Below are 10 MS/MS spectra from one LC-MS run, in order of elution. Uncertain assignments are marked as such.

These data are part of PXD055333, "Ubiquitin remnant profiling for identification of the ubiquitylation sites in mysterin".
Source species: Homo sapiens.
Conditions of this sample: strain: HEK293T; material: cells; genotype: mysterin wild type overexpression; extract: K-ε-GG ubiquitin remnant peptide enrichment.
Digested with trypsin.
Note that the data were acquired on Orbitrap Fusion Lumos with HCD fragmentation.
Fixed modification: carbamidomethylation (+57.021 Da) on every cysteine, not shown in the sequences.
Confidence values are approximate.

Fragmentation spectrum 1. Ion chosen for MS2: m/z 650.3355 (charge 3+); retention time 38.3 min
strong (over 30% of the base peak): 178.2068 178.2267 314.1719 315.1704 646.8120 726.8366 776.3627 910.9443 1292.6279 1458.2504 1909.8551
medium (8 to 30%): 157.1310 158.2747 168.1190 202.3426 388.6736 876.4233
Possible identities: {"KAVVVCPK[GG]DEDYKQR": 0.65, "KAVVVCPKDEDYK[GG]QR": 0.25}
The fragments leave the site open.
What each peak is for the first candidate: y9 (1292.63) | y9 2+ (646.81) | y10 2+ (726.84) | y11 2+ (776.36) | y14 2+ (910.94)

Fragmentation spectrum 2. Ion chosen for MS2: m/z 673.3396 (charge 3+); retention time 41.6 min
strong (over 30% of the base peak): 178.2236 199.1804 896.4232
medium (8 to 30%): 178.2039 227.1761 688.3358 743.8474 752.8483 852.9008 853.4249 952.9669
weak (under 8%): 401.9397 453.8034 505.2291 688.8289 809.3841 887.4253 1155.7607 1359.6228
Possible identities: {"IISSIEQK[GG]EENKGGEDK": 0.50, "IISSIEQKEENK[GG]GGEDK": 0.35}
The fragments leave the site open.
What each peak is for the first candidate: y5 (505.23) | y11 2+ (688.34) | y12 2+ (752.85) | y13 2+ (809.38) | y14 2+ (852.90) | y15 2+ (896.42) | y16 2+ (952.97) | b2 (227.18) | y12-H2O 2+ (743.85) | y15-H2O 2+ (887.43) | a2 (199.18)

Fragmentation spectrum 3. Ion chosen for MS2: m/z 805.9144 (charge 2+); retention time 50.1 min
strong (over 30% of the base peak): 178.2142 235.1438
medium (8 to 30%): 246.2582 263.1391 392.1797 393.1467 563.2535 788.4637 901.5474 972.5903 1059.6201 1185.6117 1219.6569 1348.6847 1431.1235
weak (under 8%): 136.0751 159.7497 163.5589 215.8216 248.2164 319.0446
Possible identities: {"YVECSALTQK[GG]GLK": 0.90, "YVECSALTQKGLK[GG]": 0.10}
The fragments leave the site open.
Calculated monoisotopic mass: 1609.8134 Da | Cleavages seen: 6 of 12
What each peak is for the first candidate: y6 (788.46) | y7 (901.55) | y8 (972.59) | y9 (1059.62) | y10 (1219.66) | y11 (1348.68) | b2 (263.14) | b3 (392.18) | a2 (235.14) | Y immonium (136.08)

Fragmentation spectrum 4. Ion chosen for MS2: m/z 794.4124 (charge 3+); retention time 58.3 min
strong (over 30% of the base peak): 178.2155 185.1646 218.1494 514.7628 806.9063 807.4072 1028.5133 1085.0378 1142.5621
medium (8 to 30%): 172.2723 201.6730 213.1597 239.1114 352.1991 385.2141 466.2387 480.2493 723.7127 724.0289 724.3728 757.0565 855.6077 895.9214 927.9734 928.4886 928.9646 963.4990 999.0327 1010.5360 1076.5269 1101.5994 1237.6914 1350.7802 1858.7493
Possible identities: {"LVGDAAK[GG]SQAALNPHNTVFDAK": 0.90}
Calculated monoisotopic mass: 2380.2135 Da | Cleavages seen: 10 of 21
What each peak is: y2 (218.15) | y4 (480.25) | y8 2+ (466.24) | y9 (1028.51) | y9 2+ (514.76) | y10 (1142.56) | y15 2+ (806.91) | y16 2+ (927.97) | y17 2+ (963.50) | y18 2+ (999.03) | y20 2+ (1085.04) | b2 (213.16) | b4 (385.21) | y20-NH3 2+ (1076.53) | a2 (185.16) | y15 2+ 13C (807.41)

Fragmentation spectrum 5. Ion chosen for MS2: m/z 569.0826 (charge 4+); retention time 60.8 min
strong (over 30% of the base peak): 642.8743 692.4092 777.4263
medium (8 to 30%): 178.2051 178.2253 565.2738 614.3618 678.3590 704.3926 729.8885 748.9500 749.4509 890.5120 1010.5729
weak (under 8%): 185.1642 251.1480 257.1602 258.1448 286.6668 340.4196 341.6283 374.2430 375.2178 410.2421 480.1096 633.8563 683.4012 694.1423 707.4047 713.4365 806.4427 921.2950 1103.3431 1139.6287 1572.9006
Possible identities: {"AQIHDLVLVGGSTRIPK[GG]VQK": 0.90}
Calculated monoisotopic mass: 2272.3015 Da | Cleavages seen: 8 of 19
What each peak is: y3 (374.24) | y5 (713.44) | y10 2+ (614.36) | y11 2+ (642.87) | y12 2+ (692.41) | y13 2+ (748.95) | b5 (565.27) | b6 (678.36) | b7 (777.43) | b8 (890.51) | y2-H2O (257.16) | y2-NH3 (258.14) | y12-H2O 2+ (683.40) | y13 2+ 13C (749.45)

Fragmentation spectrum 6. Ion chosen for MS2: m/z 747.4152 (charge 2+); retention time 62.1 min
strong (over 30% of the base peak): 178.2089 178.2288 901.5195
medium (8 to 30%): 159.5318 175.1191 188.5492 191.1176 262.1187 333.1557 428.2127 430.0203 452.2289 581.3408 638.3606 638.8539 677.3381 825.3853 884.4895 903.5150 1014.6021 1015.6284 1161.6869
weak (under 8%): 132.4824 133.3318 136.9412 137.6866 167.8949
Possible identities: {"AFNFLNEIK[GG]KR": 0.50, "AFNFLNEIKK[GG]R": 0.50}
The fragments leave the site open.
What each peak is for the first candidate: y1 (175.12) | y6 (901.52) | y7 (1014.60) | y8 (1161.69) | y8 2+ (581.34) | y9 2+ (638.36) | b3 (333.16) | y6-NH3 (884.49) | a2 (191.12)

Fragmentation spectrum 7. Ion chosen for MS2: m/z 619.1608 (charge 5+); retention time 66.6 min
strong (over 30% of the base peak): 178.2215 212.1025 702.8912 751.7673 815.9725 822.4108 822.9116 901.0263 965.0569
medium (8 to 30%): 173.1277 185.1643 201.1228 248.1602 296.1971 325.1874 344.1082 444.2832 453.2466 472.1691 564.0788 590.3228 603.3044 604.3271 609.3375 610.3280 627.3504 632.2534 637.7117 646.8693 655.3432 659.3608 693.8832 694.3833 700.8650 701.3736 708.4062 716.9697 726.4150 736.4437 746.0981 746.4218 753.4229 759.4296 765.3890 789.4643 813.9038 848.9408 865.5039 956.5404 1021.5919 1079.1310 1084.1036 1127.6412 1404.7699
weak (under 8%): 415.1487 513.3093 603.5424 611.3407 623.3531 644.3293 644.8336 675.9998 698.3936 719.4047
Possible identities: {"VTIAQGGVLPNIQAVLLPKK[GG]TESHHKAK": 0.30, "VTIAQGGVLPNIQAVLLPKKTESHHKAK[GG]": 0.30, "VTIAQGGVLPNIQAVLLPKKTESHHK[GG]AK": 0.25, "VTIAQGGVLPNIQAVLLPK[GG]KTESHHKAK": 0.10}
The fragments leave the site open.
What each peak is for the first candidate: y9 2+ (590.32) | y11 (1404.77) | y11 2+ (702.89) | y12 2+ (759.43) | y13 2+ (815.97) | y14 2+ (865.50) | y15 2+ (901.03) | y16 2+ (965.06) | y17 2+ (1021.59) | y18 3+ (719.40) | y19 3+ (751.77) | y20 3+ (789.46) | b2 (201.12) | b5 (513.31) | b7 (627.35) | b8 (726.42) | y11-H2O 2+ (693.88) | y11-NH3 2+ (694.38) | y16-NH3 2+ (956.54) | b3-H2O (296.20) | b7-H2O (609.34) | b7-NH3 (610.33) | b8-H2O (708.41) | a2 (173.13) | int PN (212.10) | int LPN (325.19) | int PNIQ (453.25) | int PNIQAV (623.35)

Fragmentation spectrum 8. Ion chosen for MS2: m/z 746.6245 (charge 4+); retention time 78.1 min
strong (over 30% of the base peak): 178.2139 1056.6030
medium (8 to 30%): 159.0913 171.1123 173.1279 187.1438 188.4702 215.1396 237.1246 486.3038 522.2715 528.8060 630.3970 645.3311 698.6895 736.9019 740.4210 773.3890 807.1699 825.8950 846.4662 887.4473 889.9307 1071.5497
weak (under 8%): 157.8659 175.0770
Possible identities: {"AVLNNVIFCHQEDSNWPLSEGK[GG]ALK": 0.55}
What each peak is: y5 (630.40) | y7 (846.47) | y9 (1056.60) | y9 2+ (528.81) | b2 (171.11) | W immonium (159.09)

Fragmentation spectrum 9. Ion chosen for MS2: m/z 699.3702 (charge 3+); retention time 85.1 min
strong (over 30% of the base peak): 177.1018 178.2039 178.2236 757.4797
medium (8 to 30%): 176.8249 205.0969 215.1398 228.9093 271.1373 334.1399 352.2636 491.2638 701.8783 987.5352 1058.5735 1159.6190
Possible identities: {"GFELTFK[GG]TADDPSLSLIK": 0.90}
Calculated monoisotopic mass: 2095.0837 Da | Cleavages seen: 6 of 17
What each peak is: y7 (757.48) | y9 (987.54) | y10 (1058.57) | y11 (1159.62) | b2 (205.10) | b3 (334.14) | a2 (177.10) | int LT (215.14) | int TFK[GG] (491.26)

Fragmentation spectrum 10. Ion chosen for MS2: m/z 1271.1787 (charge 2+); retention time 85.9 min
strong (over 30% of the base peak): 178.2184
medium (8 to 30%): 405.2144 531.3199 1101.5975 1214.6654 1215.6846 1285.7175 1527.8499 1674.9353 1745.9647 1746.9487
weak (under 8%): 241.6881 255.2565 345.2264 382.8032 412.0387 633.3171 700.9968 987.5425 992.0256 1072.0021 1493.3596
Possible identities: {"LYQVEYAFK[GG]AINQGGLTSVAVR": 0.99}
Calculated monoisotopic mass: 2540.3387 Da | Cleavages seen: 11 of 21
What each peak is: y3 (345.23) | y5 (531.32) | y10 (987.54) | y11 (1101.60) | y12 (1214.67) | y13 (1285.72) | y14 (1527.85) | y15 (1674.94) | y16 (1745.96) | b3 (405.21) | b5 (633.32)